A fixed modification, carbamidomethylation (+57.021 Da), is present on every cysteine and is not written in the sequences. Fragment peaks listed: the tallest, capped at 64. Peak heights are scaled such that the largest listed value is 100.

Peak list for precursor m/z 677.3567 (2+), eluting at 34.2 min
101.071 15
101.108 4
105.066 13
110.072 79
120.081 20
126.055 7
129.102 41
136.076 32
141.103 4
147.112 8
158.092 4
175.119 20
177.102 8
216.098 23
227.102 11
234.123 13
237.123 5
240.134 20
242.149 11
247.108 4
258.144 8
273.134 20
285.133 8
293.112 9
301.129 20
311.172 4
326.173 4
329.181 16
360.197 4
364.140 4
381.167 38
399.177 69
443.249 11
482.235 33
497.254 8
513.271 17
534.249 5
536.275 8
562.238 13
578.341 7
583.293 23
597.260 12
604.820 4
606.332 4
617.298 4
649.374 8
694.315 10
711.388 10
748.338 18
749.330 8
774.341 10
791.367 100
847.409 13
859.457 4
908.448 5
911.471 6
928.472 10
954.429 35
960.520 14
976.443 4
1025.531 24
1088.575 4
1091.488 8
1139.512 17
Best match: KEAPPMEKPEVV
How sure: 0.70
Other possibilities: something unlisted [0.30]
Neutral mass: 1352.699 Da
Peak assignments: [(1025.531, "y9+"), (240.134, "b2-H2O+"), (513.271, "y9++"), (329.181, "b3+"), (443.249, "y4+"), (928.472, "y8+"), (258.144, "b2+"), (911.471, "b8+"), (101.108, "a1+"), (311.172, "b3-H2O+")]

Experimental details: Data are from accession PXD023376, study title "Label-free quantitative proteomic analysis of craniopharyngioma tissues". Species sampled: Homo sapiens. Sample details: material: tumor tissue; clinical group: papillary craniopharyngioma. Peptides were generated by digestion with trypsin. Run on Q Exactive Plus, fragmented with HCD.